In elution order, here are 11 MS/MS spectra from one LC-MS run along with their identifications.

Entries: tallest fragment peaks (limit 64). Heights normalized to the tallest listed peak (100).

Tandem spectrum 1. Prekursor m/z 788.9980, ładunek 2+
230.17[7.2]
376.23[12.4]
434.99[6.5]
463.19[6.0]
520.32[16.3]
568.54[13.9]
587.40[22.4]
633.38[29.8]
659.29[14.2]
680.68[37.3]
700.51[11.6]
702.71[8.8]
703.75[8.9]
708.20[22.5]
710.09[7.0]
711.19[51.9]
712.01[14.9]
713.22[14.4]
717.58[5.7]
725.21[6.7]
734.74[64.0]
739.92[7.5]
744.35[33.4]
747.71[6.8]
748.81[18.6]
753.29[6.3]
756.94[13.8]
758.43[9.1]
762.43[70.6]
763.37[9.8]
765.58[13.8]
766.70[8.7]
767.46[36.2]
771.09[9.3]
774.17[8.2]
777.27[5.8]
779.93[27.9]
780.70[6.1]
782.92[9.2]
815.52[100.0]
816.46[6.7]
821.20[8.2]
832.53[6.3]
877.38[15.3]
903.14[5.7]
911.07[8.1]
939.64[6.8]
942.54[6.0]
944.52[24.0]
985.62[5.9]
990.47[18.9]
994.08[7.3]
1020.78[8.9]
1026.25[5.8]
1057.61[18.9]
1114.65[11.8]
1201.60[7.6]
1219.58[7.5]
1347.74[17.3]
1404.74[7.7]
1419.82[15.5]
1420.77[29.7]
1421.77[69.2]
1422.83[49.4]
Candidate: (tmt)-K(tmt)LDELGSK(tmt)
Confidence: 99%
Peak assignments: 376.23 -> y1; 463.19 -> y2; 520.32 -> y3; 587.40 -> b1; 633.38 -> y4; 700.51 -> b2; 762.43 -> y5; 763.37 -> y5 13C; 779.93 -> prec-H2O^2; 815.52 -> b3; 816.46 -> b3 13C; 877.38 -> y6; 944.52 -> b4; 990.47 -> y7; 1057.61 -> b5; 1114.65 -> b6; 1201.60 -> b7

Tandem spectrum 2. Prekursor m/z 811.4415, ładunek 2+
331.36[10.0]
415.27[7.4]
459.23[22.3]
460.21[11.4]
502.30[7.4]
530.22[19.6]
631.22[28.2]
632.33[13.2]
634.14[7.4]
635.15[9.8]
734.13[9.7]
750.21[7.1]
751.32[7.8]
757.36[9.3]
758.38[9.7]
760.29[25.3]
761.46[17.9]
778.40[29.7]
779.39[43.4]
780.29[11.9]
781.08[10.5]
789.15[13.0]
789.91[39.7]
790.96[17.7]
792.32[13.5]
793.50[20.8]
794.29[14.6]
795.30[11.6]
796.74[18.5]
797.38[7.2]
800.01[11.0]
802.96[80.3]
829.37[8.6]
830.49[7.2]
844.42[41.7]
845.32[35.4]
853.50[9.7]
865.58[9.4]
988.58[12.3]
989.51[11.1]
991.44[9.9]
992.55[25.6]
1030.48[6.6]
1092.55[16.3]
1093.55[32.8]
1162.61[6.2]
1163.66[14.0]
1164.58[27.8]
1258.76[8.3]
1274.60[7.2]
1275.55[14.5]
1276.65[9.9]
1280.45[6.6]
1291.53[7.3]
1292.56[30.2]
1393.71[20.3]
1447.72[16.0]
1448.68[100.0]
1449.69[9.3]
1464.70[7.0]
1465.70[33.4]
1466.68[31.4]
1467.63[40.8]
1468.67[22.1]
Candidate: (tmt)-TQATFPISSLGDR
Confidence: 99%
Peak assignments: 459.23 -> b2; 460.21 -> y4; 502.30 -> a3; 530.22 -> b3 or y5-NH3; 631.22 -> b4; 632.33 -> b4 13C; 634.14 -> y6; 760.29 -> b5-H2O; 778.40 -> b5; 844.42 -> y8; 988.58 -> b7; 991.44 -> y9; 1092.55 -> y10; 1162.61 -> b9; 1163.66 -> y11; 1274.60 -> y12-NH3; 1275.55 -> b10; 1276.65 -> b10 13C; 1291.53 -> y12; 1447.72 -> b12

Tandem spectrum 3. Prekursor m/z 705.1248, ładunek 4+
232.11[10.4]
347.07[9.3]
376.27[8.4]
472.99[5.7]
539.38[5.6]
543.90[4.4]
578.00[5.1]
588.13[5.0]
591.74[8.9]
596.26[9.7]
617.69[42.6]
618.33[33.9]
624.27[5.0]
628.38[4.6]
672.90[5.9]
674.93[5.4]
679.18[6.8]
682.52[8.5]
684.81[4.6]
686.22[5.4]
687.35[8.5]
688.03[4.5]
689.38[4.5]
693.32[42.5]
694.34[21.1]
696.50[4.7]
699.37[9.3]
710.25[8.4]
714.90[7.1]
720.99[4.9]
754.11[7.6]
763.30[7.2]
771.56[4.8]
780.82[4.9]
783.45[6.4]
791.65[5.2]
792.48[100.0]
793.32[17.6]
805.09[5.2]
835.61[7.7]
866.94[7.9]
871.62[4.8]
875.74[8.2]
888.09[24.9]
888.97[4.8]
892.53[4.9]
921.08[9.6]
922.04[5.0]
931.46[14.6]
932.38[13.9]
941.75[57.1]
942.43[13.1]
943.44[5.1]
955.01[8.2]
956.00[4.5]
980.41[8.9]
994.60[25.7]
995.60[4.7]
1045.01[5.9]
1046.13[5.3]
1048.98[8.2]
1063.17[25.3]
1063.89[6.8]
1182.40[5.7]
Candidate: (tmt)-DIQVASNEILRDPC(cam)FHPGYK(tmt)
Confidence: 99%
Peak assignments: 347.07 -> y4^2; 376.27 -> y1; 539.38 -> y2; 596.26 -> y3; 617.69 -> y8^2; 693.32 -> y4; 694.34 -> y4 13C; 792.48 -> b12^2; 921.08 -> b14^2; 931.46 -> y13^2; 994.60 -> b15^2; 1063.17 -> b16^2

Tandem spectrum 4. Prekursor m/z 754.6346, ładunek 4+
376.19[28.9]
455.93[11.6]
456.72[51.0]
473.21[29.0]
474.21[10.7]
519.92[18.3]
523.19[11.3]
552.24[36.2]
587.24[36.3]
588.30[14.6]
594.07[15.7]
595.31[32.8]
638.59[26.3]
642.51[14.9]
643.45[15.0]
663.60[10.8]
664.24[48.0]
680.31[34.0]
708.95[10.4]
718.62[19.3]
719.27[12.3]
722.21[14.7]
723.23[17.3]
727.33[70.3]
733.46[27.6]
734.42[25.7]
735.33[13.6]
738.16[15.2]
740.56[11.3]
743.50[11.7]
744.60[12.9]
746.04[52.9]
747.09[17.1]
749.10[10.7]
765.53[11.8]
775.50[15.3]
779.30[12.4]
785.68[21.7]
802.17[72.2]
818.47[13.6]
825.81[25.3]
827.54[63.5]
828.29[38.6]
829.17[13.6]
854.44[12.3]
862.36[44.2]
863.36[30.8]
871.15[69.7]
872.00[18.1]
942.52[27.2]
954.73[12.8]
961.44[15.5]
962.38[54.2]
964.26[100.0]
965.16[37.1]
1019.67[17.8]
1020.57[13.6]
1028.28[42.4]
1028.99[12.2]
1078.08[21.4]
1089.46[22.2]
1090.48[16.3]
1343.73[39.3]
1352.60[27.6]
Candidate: (tmt)-DEIFQVQWSPHNETILASSGTDRR
Confidence: 90%
Peak assignments: 552.24 -> y15^3; 587.24 -> b3; 588.30 -> b3 13C; 779.30 -> y14^2; 827.54 -> y15^2; 862.36 -> b5; 863.36 -> b5 13C; 871.15 -> y16^2; 961.44 -> b6; 962.38 -> y9; 964.26 -> y17^2; 1028.28 -> y18^2; 1089.46 -> b7; 1090.48 -> b7 13C

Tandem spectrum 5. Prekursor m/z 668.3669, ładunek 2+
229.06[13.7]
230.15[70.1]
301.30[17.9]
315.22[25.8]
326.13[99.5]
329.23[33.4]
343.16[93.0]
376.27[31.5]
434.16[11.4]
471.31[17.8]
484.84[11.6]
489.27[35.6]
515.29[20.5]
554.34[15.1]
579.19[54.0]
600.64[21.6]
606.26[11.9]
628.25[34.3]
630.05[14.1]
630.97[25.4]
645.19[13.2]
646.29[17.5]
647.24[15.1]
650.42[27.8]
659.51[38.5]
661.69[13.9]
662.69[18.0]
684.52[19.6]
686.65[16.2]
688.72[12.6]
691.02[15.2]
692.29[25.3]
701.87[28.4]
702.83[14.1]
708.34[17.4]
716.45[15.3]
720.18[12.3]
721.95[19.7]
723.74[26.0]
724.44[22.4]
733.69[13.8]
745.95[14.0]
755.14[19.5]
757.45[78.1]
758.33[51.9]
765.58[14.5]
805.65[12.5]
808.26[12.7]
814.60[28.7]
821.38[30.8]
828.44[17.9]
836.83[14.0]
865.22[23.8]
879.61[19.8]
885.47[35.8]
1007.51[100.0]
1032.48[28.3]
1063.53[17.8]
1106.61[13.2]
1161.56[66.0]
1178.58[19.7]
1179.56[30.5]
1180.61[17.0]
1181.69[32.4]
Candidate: (tmt)-VWIEQFER
Confidence: 99%
Peak assignments: 301.30 -> a1; 329.23 -> b1; 434.16 -> y3-NH3; 515.29 -> b2; 579.19 -> y4; 628.25 -> b3; 659.51 -> prec-H2O^2; 708.34 -> y5; 757.45 -> b4; 821.38 -> y6; 885.47 -> b5; 1007.51 -> y7; 1032.48 -> b6; 1161.56 -> b7

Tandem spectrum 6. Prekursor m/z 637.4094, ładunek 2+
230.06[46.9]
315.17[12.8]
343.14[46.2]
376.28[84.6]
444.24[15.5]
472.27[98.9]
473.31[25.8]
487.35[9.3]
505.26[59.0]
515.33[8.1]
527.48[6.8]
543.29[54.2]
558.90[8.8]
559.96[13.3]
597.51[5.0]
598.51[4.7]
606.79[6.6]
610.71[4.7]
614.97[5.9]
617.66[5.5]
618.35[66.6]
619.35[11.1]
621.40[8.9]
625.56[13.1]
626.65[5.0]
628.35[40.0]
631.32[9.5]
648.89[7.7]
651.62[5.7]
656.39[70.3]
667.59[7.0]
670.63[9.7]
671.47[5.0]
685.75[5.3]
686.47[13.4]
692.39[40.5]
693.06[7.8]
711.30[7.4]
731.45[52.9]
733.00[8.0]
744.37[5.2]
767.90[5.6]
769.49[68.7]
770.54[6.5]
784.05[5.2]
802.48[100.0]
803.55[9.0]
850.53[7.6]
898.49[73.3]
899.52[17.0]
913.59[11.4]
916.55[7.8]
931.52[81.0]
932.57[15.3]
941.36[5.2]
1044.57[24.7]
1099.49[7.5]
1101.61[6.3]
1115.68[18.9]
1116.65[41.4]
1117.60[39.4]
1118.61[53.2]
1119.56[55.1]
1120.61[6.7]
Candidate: (tmt)-LEALLEK(tmt)
Confidence: 99%
Peak assignments: 315.17 -> a1; 343.14 -> b1; 376.28 -> y1; 444.24 -> a2; 472.27 -> b2; 473.31 -> b2 13C; 487.35 -> y2-H2O; 505.26 -> y2; 515.33 -> a3; 543.29 -> b3; 618.35 -> y3; 619.35 -> y3 13C; 628.35 -> prec-H2O^2; 656.39 -> b4; 731.45 -> y4; 769.49 -> b5; 770.54 -> b5 13C; 802.48 -> y5; 803.55 -> y5 13C; 898.49 -> b6; 899.52 -> b6 13C; 913.59 -> y6-H2O; 931.52 -> y6; 932.57 -> y6 13C

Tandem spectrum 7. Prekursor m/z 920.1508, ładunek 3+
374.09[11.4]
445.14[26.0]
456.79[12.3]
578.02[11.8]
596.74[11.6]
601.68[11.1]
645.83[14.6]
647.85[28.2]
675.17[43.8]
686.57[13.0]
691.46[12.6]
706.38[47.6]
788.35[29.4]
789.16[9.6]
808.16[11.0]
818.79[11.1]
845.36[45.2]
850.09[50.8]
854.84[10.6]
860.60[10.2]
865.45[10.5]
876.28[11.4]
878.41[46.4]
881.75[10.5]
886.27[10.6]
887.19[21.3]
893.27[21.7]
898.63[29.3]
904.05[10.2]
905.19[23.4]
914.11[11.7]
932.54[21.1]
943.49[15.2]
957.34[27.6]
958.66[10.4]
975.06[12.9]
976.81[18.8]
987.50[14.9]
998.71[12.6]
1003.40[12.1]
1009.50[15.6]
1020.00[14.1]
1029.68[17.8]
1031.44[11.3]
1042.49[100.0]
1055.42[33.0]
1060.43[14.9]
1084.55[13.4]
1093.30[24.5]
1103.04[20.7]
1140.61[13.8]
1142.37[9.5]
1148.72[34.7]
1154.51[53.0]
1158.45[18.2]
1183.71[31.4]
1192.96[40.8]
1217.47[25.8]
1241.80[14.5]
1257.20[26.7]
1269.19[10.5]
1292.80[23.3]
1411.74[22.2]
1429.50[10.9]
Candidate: (tmt)-QLPTSEAVVSAVSEAGASGITEAQAR
Confidence: 90%
Peak assignments: 374.09 -> y3; 445.14 -> y4; 675.17 -> y6; 706.38 -> b12^2; 788.35 -> y7; 789.16 -> y7 13C; 845.36 -> y8; 850.09 -> b15^2; 878.41 -> b16^2; 957.34 -> b18^2; 1003.40 -> y10; 1042.49 -> b20^2; 1055.42 -> b8; 1060.43 -> y11; 1093.30 -> b21^2; 1148.72 -> b22-H2O^2; 1154.51 -> b9; 1192.96 -> b23^2; 1257.20 -> b24^2; 1292.80 -> b25^2; 1411.74 -> b12

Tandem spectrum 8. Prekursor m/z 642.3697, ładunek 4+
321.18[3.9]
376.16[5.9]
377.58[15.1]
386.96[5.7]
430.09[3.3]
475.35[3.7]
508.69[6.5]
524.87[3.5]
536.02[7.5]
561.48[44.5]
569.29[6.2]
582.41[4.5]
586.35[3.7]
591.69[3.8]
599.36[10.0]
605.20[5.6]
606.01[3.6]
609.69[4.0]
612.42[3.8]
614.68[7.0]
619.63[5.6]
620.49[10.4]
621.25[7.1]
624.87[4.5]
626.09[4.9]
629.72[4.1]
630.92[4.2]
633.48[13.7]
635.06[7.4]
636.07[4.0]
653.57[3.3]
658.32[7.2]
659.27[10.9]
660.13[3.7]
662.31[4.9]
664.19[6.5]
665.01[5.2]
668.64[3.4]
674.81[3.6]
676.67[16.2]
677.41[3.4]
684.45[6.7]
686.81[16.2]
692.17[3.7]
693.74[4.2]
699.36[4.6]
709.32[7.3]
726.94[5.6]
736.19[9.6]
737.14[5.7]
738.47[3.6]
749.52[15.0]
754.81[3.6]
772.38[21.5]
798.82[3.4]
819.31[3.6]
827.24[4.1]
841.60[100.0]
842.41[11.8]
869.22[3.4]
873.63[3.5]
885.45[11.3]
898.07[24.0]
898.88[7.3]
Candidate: (tmt)-AEQTILPLVDEALQHTTTK(tmt)
Confidence: 90%
Peak assignments: 376.16 -> y1; 561.48 -> y13^3; 599.36 -> y14^3; 620.49 -> y9-H2O^2; 659.27 -> b4; 660.13 -> b4 13C; 686.81 -> y10^2; 736.19 -> y11^2; 772.38 -> b5; 841.60 -> y13^2; 885.45 -> b6; 898.07 -> y14^2

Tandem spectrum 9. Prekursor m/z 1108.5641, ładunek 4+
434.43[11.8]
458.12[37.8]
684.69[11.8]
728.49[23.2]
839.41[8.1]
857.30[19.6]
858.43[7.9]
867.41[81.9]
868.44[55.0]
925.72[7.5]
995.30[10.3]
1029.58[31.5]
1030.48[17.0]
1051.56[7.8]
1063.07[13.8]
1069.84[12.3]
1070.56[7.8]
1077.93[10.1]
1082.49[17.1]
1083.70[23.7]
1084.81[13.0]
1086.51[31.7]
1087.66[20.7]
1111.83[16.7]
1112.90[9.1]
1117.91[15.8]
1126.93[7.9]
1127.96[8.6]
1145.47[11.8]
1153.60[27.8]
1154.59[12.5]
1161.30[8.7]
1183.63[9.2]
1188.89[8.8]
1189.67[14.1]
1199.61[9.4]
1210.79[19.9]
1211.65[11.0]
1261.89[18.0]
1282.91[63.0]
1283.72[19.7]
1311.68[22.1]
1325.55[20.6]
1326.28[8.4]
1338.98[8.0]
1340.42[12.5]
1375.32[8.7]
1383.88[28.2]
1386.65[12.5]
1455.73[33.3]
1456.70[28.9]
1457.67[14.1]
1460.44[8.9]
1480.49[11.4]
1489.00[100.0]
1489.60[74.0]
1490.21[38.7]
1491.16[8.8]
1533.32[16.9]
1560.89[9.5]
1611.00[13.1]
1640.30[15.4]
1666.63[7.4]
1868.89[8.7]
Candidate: (tmt)-YTLSYTAGPQGSPLSDPDVQITGNNIM(ox)LVASQPALQGPER
Confidence: 90%
Peak assignments: 434.43 -> y8^2; 458.12 -> y4; 728.49 -> b12^2; 839.41 -> b5-H2O; 857.30 -> b5; 858.43 -> b5 13C; 867.41 -> y8; 868.44 -> y8 13C; 1029.58 -> b7; 1030.48 -> b7 13C; 1063.07 -> y20^2; 1082.49 -> y10; 1086.51 -> b8; 1087.66 -> b8 13C; 1126.93 -> y21^2; 1153.60 -> y11; 1154.59 -> y11 13C; 1183.63 -> b9; 1210.79 -> b21^2; 1282.91 -> y24^2; 1311.68 -> b10; 1340.42 -> y25^2; 1383.88 -> y26^2; 1455.73 -> b12; 1456.70 -> b12 13C; 1460.44 -> b26^2; 1489.00 -> y28^2; 1560.89 -> y30^2; 1640.30 -> b29^2

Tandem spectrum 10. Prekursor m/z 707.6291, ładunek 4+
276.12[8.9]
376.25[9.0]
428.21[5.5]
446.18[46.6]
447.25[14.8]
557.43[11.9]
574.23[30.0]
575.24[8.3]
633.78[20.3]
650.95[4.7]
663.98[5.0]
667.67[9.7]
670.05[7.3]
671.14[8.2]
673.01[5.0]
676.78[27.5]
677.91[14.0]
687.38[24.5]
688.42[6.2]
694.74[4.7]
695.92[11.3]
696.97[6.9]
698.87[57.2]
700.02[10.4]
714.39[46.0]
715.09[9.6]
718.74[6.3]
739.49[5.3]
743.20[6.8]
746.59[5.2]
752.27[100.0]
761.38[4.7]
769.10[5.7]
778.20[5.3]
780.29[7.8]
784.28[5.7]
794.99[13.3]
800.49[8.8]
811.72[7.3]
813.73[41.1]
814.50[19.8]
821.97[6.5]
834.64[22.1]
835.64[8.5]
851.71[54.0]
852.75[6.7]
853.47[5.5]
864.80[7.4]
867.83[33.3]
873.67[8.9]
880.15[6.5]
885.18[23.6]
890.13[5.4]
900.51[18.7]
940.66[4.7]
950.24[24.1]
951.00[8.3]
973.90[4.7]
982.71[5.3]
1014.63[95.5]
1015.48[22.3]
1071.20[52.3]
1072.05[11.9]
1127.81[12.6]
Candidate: (tmt)-NLVWNAGALHYSDEVEIIQGLTR
Confidence: 99%
Peak assignments: 276.12 -> y2; 428.21 -> y4-H2O; 446.18 -> y4; 447.25 -> y4 13C; 574.23 -> y5; 575.24 -> y5 13C; 687.38 -> y6; 688.42 -> y6 13C; 800.49 -> y7; 900.51 -> b14^2; 950.24 -> b15^2; 1014.63 -> b16^2; 1071.20 -> b17^2

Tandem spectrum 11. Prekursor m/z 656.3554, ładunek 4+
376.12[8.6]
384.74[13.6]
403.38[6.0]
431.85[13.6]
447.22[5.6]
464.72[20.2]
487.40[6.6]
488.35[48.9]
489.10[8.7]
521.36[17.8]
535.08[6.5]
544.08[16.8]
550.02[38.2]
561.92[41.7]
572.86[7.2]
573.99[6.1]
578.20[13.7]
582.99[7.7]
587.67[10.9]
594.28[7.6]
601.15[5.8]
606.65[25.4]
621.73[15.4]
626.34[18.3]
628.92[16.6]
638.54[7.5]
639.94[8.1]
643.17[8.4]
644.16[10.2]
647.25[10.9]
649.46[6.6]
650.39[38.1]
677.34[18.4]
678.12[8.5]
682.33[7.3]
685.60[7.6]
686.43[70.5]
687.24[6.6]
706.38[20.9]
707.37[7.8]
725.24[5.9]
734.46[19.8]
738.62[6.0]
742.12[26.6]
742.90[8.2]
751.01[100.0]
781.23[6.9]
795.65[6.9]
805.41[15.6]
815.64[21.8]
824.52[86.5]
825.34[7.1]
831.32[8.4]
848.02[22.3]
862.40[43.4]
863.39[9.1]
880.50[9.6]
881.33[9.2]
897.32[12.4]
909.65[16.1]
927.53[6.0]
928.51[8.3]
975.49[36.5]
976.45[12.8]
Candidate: (tmt)-EAYLVGLFEDTNLC(cam)AIHAK(tmt)
Confidence: 99%
Peak assignments: 376.12 -> y1; 384.74 -> y5^2; 447.22 -> y2; 464.72 -> y6^2; 488.35 -> b7^2; 521.36 -> y7^2; 550.02 -> y12^3; 561.92 -> b8^2; 626.34 -> b9^2; 628.92 -> y9^2; 639.94 -> y15^3; 686.43 -> y10^2; 706.38 -> b4; 707.37 -> b4 13C; 734.46 -> b11^2; 751.01 -> y11^2; 805.41 -> b5; 824.52 -> y12^2; 848.02 -> b13^2; 862.40 -> b6; 863.39 -> b6 13C; 909.65 -> y14^2; 928.51 -> y6; 975.49 -> b7; 976.45 -> b7 13C

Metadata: The sample under study is from Homo sapiens. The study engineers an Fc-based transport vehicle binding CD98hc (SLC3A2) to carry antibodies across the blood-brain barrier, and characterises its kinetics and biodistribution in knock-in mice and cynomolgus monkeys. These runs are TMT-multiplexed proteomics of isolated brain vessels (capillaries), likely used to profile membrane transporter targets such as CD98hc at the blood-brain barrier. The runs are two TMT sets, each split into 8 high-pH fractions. Brain capillaries lysed in DDM buffer, sonicated, reduced/alkylated, TCA-precipitated, LysC/trypsin digested, TMT 10-plex labelled, pooled, high-pH reversed-phase fractionated into 8 fractions; LC-MS2/MS3 on Orbitrap Fusion. Digest: trypsin. Measured on Orbitrap Fusion (CID). Fragments were measured at unit resolution, so match them within 0.5 m/z.